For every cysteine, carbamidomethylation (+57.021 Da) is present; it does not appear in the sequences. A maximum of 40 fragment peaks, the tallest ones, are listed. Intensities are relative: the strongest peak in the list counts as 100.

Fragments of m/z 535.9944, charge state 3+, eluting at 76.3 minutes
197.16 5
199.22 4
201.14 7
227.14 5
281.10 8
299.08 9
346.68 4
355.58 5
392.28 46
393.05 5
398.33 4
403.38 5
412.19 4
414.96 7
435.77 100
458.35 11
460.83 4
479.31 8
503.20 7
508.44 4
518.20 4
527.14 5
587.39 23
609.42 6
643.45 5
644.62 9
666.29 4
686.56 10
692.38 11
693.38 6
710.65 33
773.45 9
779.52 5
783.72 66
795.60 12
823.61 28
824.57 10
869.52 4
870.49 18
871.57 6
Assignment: LRPLETLPVEGLIR
Match confidence: confident, 99%
Molecular formula: C73H128N20O20
Theoretical neutral mass: 1604.9614 Da
Precursor error: -0.0 ppm
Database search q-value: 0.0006
From protein: Cytoplasmic dynein 1 heavy chain 1 (Dync1h1, Q9JHU4)
Peptide ends: one end was not made by the enzyme
Ion assignments: y7 2+ at 392.28; y4 at 458.35; b8 2+ at 460.83; y5 at 587.39; b5 at 609.42; y6 at 686.56; b6-H2O at 692.38; b6-H2O isotope at 693.38; b6 at 710.65; y7 at 783.72; b7 at 823.61; b7 isotope at 824.57

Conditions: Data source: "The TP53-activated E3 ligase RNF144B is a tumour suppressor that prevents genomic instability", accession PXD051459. Organism(s): Mus musculus. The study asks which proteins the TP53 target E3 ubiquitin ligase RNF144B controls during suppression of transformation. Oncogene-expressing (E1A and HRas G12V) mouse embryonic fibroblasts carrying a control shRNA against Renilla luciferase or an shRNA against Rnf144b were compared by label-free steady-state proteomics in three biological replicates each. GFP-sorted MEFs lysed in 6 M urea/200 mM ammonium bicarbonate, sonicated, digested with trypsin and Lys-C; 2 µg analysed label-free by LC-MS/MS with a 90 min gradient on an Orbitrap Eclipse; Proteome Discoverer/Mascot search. Proteolytic enzyme: trypsin. Instrument = Orbitrap Eclipse; fragmentation = HCD. Fragment masses are of low resolution, good to about 0.5 m/z.